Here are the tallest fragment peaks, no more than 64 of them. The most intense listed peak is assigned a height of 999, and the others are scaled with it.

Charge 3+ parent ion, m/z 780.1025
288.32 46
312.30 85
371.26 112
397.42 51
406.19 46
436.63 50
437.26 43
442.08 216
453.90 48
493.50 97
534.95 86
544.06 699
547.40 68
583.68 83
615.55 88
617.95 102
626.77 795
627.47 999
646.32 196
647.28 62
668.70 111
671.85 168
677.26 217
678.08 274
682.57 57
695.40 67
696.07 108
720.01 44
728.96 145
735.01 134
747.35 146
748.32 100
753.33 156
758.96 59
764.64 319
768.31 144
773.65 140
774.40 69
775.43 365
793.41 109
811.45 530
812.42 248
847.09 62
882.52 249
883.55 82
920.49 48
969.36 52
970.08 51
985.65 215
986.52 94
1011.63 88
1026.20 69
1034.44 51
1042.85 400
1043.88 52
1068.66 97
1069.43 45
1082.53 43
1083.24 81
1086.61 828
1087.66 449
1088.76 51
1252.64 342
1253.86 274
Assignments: y2 288.32; b6²⁺ 493.50; y10²⁺ 534.95; b2 547.40; y12-H2O²⁺ 617.95; y12²⁺ 626.77; b3 646.32; b3 13C 647.28; y13²⁺ 677.26; b11-H2O²⁺ 720.01; b11²⁺ 728.96; b12²⁺ 764.64; b4 775.43; y7-H2O 793.41; y7 811.45; y7 13C 812.42; y16²⁺ 847.09; y8 882.52; y8 13C 883.55; b6 985.65; b6 13C 986.52; y9 1011.63; b17²⁺ 1026.20; y10 or b7-H2O 1068.66; b18²⁺ 1082.53; b7 1086.61; b7 13C 1087.66; y12 1252.64
Call: (+304.21)-ELVEPLTPSGEAPNQALLR (secure)
Modified residues: a TMTpro tag on the N-terminus
Precursor error: -0.3 ppm
Intensity explained: 53%
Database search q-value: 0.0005
Protein match: Epidermal growth factor receptor (EGFR, P00533)
Observed mass: 2337.286 Da
Stretches of unproven order: E1-L2, P5-L6, P8-S9, P13-L17

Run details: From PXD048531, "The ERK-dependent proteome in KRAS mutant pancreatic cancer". Sample from Homo sapiens. Experimental condition: material: cultured cells; health: pancreatic ductal adenocarcinoma (KRAS mutant); extract: total peptides (global proteome); multiplexed conditions: SCH772984 1 uM vs vehicle (DMSO), 1 h and 24 h; fraction: 15. Proteins were cut into peptides with trypsin. Instrument: Orbitrap Fusion Lumos (fragmentation by CID). Fragment m/z values are accurate only to about 0.5.